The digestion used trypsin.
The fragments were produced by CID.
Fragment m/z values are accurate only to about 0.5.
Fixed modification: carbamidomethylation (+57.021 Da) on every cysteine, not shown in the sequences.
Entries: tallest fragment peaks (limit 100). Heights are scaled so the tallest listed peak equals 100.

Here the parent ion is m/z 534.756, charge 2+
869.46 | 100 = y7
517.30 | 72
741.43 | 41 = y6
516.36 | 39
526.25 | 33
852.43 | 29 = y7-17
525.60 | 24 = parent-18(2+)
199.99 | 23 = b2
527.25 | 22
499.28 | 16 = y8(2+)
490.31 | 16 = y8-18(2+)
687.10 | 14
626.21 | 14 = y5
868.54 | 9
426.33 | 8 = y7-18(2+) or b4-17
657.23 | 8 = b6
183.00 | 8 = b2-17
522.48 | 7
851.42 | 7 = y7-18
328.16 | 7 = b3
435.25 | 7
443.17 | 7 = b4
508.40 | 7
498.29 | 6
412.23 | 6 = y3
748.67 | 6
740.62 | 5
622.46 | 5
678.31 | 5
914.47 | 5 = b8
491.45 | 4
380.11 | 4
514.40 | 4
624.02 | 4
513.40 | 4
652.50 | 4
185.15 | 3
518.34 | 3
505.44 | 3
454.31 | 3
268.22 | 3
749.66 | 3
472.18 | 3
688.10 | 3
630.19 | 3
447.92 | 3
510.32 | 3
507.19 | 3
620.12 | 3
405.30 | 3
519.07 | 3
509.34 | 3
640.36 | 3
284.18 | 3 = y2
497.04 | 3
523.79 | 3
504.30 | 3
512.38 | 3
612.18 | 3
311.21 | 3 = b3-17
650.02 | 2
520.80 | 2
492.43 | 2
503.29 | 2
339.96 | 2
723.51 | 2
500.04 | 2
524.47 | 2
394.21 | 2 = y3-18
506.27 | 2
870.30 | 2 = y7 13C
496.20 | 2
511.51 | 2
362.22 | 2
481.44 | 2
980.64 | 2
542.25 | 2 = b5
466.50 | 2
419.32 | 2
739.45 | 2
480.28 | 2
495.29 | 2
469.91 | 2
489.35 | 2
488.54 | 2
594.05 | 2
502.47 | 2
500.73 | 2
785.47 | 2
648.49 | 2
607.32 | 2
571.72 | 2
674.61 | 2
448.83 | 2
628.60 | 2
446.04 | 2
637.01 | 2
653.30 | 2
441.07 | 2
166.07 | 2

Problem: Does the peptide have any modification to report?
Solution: Yes, the peptide has a heavy SILAC label on K9.

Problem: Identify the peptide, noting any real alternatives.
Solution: AQQDVDQEK(+8) 0.99

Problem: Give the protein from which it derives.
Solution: Signal recognition particle protein (ffh, A0A0H3K7R7), residues 308 to 316.

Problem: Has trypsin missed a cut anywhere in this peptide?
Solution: No.

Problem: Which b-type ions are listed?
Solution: b2, b3, b4, b5, b6 and b8.